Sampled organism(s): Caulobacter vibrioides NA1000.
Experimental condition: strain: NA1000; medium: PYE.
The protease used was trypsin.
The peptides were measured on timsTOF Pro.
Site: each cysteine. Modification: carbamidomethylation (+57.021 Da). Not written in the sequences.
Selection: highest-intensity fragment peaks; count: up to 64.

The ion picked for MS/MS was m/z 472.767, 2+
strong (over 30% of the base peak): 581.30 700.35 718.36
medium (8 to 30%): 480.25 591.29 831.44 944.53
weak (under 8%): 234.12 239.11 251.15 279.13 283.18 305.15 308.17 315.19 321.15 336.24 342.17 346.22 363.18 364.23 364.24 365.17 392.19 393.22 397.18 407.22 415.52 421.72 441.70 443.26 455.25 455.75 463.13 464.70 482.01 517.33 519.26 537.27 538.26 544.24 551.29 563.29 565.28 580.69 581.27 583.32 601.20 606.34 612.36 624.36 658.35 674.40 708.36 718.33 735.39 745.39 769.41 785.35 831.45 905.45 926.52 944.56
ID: IIHTSAFR
Conf.: 0.99
PTMs: none | Molecular formula: C43H69N13O11 | Theoretical neutral mass: 943.5240 Da | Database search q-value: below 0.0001 | Source protein: Deoxyguanosinetriphosphate triphosphohydrolase-like protein (CCNA_02087, B8GX62) | Location: 43-50 | Neutral mass: 943.519 Da
Ion assignments: 718.36: y6 | 581.30: y5 | 700.35: y6-H2O | 480.25: y4 | 944.53: precursor | 407.22: y7-H2O^2+ | 305.15: y2-NH3 | 364.24: b3 | 251.15: IH internal | 563.29: y5-H2O | 393.22: y3 | 831.45: y7 | 346.22: b3-H2O | 239.11: HT internal | 336.24: a3 | 397.18: HTSA internal